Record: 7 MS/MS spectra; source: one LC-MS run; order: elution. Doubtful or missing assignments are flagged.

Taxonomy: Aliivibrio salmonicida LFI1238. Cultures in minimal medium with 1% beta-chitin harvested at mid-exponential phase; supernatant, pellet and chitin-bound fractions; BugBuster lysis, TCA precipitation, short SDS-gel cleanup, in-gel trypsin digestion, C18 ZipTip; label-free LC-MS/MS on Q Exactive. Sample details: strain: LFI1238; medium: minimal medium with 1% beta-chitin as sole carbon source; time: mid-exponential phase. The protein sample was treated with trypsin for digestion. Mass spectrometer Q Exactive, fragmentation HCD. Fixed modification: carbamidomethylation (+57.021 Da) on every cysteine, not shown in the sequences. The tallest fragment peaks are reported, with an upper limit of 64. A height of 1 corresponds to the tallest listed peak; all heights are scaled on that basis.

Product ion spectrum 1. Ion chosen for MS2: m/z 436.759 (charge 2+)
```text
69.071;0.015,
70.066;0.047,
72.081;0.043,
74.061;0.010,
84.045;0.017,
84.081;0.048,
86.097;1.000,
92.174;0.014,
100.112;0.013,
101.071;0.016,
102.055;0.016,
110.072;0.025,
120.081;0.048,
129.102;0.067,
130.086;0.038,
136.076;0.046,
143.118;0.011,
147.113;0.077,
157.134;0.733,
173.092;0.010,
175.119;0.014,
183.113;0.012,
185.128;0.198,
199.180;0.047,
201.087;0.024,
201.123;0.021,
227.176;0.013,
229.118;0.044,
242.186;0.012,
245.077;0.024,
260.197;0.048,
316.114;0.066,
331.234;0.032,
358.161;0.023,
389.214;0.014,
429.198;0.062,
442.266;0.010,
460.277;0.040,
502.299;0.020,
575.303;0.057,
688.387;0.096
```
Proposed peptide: ALLDEALK (99%)
Bond coverage: 6 of 7
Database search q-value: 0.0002
Measured neutral mass: 871.503 Da
Order taken from the database: A1-L2
Ion assignments: imm E-H2O 84.045; imm K-NH3 84.081; imm L/I 86.097; imm E 102.055; y1-H2O 129.102; y1-NH3 130.086; y1 147.113; a2 157.134; int EA-CO 173.092; b2 185.128; int LL-CO 199.180; int EA 201.087; int LD-CO 201.123; int LL 227.176; int LD 229.118; y2-H2O 242.186; int DE 245.077; y2 260.197; int DEA 316.114; y3 331.234; int LDE 358.161; int LDEA 429.198; y4-H2O 442.266; y4 460.277; y5 575.303; y6 688.387

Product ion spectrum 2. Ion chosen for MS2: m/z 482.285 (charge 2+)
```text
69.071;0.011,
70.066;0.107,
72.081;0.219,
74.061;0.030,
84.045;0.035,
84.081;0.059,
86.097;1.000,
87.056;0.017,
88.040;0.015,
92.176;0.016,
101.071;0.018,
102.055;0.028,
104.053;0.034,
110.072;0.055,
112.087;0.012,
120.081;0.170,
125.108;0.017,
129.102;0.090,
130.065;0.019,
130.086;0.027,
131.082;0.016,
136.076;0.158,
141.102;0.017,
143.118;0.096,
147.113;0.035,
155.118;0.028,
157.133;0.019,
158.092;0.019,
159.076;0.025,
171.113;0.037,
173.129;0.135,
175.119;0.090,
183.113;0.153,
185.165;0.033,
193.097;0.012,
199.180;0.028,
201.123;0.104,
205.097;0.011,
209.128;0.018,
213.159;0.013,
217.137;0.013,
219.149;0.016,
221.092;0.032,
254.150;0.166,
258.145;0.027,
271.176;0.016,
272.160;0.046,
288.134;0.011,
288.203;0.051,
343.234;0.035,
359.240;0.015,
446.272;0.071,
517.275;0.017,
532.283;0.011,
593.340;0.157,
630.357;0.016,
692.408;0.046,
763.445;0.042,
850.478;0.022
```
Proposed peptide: LSAVFSALR (99%)
Bond coverage: 8 of 8
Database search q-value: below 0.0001
Measured neutral mass: 962.555 Da
Order taken from the database: none
Ion assignments: imm V 72.081; imm L/I 86.097; imm R-NH3 112.087; imm F 120.081; int SA-CO 131.082; int AV-CO 143.118; y1-NH3 158.092; int SA 159.076; int AV 171.113; a2 173.129; y1 175.119; b2-H2O 183.113; b2 201.123; b3-H2O 254.150; int SAV 258.145; y2-NH3 271.176; b3 272.160; y2 288.203; y3 359.240; y4 446.272; y5 593.340; y6 692.408; y7 763.445; y8 850.478

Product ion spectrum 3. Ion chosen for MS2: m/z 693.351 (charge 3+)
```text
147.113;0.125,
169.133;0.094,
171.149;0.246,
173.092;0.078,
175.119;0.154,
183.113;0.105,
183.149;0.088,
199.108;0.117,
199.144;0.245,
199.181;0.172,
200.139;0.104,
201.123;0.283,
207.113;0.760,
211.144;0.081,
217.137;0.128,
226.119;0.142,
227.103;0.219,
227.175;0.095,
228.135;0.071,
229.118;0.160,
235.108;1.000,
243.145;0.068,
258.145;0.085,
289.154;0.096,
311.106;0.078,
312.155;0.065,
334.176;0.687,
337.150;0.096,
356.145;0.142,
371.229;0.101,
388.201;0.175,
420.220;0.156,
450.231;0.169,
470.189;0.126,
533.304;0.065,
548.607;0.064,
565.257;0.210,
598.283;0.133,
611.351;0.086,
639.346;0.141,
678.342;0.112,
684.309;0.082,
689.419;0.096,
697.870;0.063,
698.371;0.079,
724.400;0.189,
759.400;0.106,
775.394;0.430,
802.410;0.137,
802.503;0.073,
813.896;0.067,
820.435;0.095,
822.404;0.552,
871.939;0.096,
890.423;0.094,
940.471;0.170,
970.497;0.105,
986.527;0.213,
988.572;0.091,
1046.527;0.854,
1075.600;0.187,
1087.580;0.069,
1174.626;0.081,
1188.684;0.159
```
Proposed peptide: LIYM(+15.99)M(+15.99)PPFISEPEHITK (90%)
Bond coverage: 5 of 16
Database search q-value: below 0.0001
Measured neutral mass: 2077.031 Da
Order taken from the database: Y3-M5, P6-I9, S10-E11, P12-T16
Ion assignments: y1 147.113; a2 199.181; b2 227.175; b5 684.309; y12 2+ 697.870; y12 2+ isotope 698.371; y6 724.400; y8 940.471

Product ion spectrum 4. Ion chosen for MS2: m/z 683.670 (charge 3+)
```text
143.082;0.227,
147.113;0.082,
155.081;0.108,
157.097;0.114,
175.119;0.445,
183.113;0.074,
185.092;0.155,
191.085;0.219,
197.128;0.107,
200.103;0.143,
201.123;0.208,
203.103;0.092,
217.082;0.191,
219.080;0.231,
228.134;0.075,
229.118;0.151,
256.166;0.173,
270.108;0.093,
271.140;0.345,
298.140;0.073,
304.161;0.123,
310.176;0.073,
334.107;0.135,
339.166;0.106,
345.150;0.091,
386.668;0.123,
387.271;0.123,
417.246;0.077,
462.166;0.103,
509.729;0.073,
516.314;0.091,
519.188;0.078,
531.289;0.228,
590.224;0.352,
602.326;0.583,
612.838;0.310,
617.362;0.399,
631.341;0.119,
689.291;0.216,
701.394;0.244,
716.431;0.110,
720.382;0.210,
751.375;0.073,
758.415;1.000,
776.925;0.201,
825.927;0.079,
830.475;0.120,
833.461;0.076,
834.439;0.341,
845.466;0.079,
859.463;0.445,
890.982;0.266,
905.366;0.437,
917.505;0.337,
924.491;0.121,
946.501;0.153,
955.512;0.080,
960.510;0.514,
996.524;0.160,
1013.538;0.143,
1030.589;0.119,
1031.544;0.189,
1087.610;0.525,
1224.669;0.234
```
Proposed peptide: M(+15.99)ADQGAVTDLATTGVANLER (99%)
Bond coverage: 17 of 19
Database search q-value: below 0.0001
Measured neutral mass: 2047.988 Da
Order taken from the database: M1-A2, T8-D9
Ion assignments: b2-CH4SO 155.081; int GV 157.097; y1 175.119; int VT-H2O 183.113; int TT-H2O 185.092; a2 191.085; int VT 201.123; int TT 203.103; int TD 217.082; b2 219.080; int NL 228.134; int DL 229.118; b3-CH4SO 270.108; y2 304.161; b3 334.107; y3 417.246; b4 462.166; b5 519.188; y4 531.289; b6 590.224; y5 602.326; b7 689.291; y6 701.394; y7 758.415; y8 859.463; b9 905.366; y9 960.510; y10-H2O 1013.538; y10 1031.544
Looks chimeric with: AAQLDLSQHGLSNVTEVLR (3+, m/z 684.37): b2 143.082; b3 271.140; y3 387.271; y4 516.314; y5 617.362; y6 716.431; y7 830.475; y8 917.505; y9 1030.589; y10 1087.610; y11 1224.669

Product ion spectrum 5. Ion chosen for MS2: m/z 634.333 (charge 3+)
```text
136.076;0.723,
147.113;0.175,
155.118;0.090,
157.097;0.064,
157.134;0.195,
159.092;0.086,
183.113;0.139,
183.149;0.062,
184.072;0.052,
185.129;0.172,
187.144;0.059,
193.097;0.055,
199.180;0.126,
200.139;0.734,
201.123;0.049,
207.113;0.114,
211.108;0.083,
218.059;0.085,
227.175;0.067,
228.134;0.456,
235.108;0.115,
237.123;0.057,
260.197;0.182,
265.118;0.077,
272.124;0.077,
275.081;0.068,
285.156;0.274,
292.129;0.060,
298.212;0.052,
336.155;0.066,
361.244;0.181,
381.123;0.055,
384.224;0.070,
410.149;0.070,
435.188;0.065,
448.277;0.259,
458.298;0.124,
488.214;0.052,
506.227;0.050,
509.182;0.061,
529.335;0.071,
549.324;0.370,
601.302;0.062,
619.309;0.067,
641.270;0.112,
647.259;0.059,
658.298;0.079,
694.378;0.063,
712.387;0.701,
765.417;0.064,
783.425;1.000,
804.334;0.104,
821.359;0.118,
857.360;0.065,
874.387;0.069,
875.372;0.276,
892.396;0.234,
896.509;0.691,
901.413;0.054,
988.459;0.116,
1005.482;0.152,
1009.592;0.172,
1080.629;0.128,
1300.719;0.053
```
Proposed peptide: NLGVGCGYAIIAYTSTLK (99%)
Bond coverage: 15 of 17
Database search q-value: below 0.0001
Measured neutral mass: 1899.977 Da
Order taken from the database: N1-L2, G5-C6
Ion assignments: imm Y 136.076; y1 147.113; int GV 157.097; int AI-CO 157.134; int AI 185.129; int II-CO 199.180; a2 200.139; int YA-CO 207.113; b2-NH3 211.108; int GC 218.059; int II 227.175; b2 228.134; int YA 235.108; int YT-CO 237.123; y2 260.197; int YT 265.118; int GCG 275.081; b3 285.156; int GYA 292.129; int AII 298.212; int AYT 336.155; y3 361.244; int CGY 381.123; b4 384.224; y4 448.277; y5 549.324; b7-NH3 641.270; b7 658.298; y6-H2O 694.378; y6 712.387; y7-H2O 765.417; y7 783.425; b8-NH3 804.334; b8 821.359; b9-H2O 874.387; b9-NH3 875.372; b9 892.396; y8 896.509; b10-NH3 988.459; b10 1005.482; y9 1009.592; y10 1080.629; y12 1300.719

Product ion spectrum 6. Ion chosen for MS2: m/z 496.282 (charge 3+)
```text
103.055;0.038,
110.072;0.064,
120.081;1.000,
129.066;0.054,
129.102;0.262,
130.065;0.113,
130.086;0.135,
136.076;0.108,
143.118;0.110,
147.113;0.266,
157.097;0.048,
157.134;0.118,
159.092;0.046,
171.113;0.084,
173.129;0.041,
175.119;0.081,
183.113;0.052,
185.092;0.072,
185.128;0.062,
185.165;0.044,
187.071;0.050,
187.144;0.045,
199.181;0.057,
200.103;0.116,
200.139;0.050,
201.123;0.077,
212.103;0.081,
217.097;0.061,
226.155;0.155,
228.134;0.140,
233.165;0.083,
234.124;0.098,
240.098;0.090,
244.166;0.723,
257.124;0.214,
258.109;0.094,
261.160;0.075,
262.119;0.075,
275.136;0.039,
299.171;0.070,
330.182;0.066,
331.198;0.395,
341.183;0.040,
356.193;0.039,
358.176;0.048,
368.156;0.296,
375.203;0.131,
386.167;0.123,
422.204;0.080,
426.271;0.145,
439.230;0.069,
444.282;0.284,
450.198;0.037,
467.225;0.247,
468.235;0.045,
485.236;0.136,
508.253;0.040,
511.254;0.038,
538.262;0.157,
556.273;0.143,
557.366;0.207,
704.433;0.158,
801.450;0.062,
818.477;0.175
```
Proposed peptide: EGAQVAINFLLSPK (99%)
Bond coverage: 12 of 13
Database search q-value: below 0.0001
Measured neutral mass: 1485.824 Da
Order taken from the database: E1-G2
Ion assignments: imm F 120.081; int GA 129.066; y1-H2O 129.102; y1-NH3 130.086; int VA-CO 143.118; y1 147.113; y3-H2O 2+ 157.097; int AI-CO 157.134; int VA 171.113; int LS-CO 173.129; int LS-H2O 183.113; int SP 185.092; int AI 185.128; b2 187.071; int AQ 200.103; int QV-CO 200.139; int LS 201.123; y2-H2O 226.155; int QV 228.134; int FL-CO 233.165; int NF-CO 234.124; b3-H2O 240.098; y2 244.166; int GAQ 257.124; b3 258.109; int FL 261.160; int NF 262.119; int AQV 299.171; y3 331.198; int GAQV 356.193; b4-H2O 368.156; int INF 375.203; b4 386.167; y4-H2O 426.271; y4 444.282; b5-H2O 467.225; b5 485.236; b6-H2O 538.262; b6 556.273; y5 557.366; y6 704.433; y7-NH3 801.450; y7 818.477

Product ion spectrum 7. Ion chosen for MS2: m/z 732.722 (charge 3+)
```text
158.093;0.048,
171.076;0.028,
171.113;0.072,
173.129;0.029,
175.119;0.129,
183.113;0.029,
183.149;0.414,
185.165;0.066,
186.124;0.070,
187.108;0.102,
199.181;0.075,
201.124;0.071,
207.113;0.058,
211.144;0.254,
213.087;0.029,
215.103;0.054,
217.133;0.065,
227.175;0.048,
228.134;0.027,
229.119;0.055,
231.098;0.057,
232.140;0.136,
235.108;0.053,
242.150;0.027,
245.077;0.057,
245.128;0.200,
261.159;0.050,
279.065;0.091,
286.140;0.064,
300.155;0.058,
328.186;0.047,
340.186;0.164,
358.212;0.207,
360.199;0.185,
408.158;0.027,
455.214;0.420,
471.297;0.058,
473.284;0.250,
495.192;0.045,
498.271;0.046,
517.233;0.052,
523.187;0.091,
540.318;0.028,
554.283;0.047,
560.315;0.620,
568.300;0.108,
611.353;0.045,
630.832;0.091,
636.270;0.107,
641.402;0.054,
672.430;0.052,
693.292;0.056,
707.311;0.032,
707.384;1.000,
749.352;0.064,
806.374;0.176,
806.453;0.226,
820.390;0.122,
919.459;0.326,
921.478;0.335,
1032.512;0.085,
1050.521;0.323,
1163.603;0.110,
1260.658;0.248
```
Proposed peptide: TEIAGPGFINIFLSEEFLAK (60%)
Measured neutral mass: 2195.144 Da
Ion assignments: y2-NH3 201.124; b2-H2O 213.087; b2 231.098; y8-NH3 919.459; b12 1260.658